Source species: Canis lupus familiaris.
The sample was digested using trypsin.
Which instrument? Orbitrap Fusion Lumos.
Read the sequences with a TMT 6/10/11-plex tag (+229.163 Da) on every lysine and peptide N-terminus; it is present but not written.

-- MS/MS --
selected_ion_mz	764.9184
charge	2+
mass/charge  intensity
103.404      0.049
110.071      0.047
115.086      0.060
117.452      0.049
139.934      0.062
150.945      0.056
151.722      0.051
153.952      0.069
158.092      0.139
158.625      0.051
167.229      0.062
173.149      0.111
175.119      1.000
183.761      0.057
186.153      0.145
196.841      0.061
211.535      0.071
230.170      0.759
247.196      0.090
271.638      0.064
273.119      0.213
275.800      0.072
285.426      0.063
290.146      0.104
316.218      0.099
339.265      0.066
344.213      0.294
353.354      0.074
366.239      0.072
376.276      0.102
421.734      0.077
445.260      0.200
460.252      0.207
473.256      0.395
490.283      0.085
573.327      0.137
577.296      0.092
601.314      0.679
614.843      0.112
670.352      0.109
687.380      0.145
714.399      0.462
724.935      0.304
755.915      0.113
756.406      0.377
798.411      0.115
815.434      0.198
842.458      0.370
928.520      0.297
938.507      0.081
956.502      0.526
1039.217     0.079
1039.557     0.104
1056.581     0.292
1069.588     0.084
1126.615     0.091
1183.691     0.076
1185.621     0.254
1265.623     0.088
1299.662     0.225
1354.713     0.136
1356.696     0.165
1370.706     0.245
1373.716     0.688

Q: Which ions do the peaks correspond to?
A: 175.119 [y1 +R]; 290.146 [y2 +D]; 460.252 [y4 +GL]; 687.380 [y6 +NL]; 815.434 [y7 +Q]; 928.520 [y8 +L]; 1056.581 [y9 +Q]; 1185.621 [y10 +E]; 344.213 [b1 +N]; 473.256 [b2 +E]; 601.314 [b3 +Q]; 714.399 [b4 +L]; 842.458 [b5 +Q]; 956.502 [b6 +N]; 1069.588 [b7 +L]; 1126.615 [b8 +G]; 1354.713 [b10 +LD]; 158.092 [y1-NH3]; 273.119 [y2-NH3]; 670.352 [y6-NH3]; 798.411 [y7-NH3]; 1039.557 [y9-NH3]; 316.218 [a1]; 445.260 [a2]; 755.915 [parent-H2O++]; 756.406 [parent-NH3++]; 230.170 [cleaved tag]

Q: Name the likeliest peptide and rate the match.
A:
1) NEQLQNLGLDR - very high, 99%

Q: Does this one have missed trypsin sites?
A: Zero.

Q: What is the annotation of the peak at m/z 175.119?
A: The ion at m/z 175.119 is y1, corresponding to the last residue (R), charge 1+.

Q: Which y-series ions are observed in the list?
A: y1, y2, y4, y6, y7, y8, y9 and y10.